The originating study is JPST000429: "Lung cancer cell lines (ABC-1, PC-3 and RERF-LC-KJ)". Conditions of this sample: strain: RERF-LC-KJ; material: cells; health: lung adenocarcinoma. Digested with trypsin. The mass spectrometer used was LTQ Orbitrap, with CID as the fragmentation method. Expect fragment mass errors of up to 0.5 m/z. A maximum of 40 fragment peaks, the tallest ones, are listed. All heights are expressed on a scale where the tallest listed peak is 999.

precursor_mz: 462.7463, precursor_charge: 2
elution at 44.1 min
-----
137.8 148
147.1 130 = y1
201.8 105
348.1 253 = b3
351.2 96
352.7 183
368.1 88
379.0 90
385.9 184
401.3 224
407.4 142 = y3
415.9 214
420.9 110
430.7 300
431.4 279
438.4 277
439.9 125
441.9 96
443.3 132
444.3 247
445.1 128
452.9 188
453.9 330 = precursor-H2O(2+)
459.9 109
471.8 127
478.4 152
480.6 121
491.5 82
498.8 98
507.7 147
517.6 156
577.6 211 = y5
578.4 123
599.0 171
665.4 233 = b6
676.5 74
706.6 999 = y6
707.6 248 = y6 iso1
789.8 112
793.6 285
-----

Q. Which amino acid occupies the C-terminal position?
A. K, lysine.

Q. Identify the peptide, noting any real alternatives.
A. AM(+15.99)EGIFIK
Estimated confidence: 0.90
Other possibilities: -